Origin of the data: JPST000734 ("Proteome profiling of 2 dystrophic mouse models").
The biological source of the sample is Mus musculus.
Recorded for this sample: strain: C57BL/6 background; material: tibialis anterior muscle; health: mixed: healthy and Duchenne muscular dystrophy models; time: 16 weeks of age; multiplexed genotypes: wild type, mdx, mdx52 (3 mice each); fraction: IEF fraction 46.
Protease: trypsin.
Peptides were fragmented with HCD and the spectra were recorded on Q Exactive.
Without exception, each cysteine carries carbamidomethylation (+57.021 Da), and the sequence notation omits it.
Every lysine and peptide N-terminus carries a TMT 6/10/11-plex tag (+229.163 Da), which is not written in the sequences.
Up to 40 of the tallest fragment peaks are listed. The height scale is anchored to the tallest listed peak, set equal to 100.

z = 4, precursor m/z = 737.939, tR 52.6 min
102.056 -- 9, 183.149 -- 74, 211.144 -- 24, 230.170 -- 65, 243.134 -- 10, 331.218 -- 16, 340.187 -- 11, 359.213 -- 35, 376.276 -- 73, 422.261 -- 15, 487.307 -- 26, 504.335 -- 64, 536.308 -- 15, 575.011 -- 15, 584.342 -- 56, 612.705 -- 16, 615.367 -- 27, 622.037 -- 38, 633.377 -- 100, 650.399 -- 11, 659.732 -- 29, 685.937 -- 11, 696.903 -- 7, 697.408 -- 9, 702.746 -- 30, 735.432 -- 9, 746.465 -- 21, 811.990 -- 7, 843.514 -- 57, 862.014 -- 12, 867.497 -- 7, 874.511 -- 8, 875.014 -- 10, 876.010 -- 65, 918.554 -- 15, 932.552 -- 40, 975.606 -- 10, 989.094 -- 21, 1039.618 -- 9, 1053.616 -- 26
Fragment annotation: 376.276 is y1 +K, 504.335 is y2 +Q, 633.377 is y3 +E, 746.465 is y4 +I, 843.514 is y5 +P, 422.261 is y5++, 359.213 is b1 +E, 536.308 is b5++, 876.010 is b11++, 584.342 is b11+++, 932.552 is b12++ +L, 622.037 is b12+++, 989.094 is b13++ +L, 659.732 is b13+++, 1053.616 is b14++ +E, 702.746 is b14+++, 487.307 is y2-NH3, 615.367 is y3-H2O, 874.511 is y13-NH3++, 867.497 is b11-NH3++, 331.218 is a1, 183.149 is int PI-CO, 211.144 is int PI, 243.134 is int EI, 340.187 is int LEP, 102.056 is immonium E, 230.170 is whole tag, 875.014 is y13-NH3++ isotope
Candidate: EPEKEIRPALELLEPIEQK
ID confidence: very high
Theoretical neutral mass: 2947.7203 Da; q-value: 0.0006; Source protein: Rab GDP dissociation inhibitor beta (Gdi2, Q61598); Species: Mus musculus; Precursor neutral mass: 2947.727 Da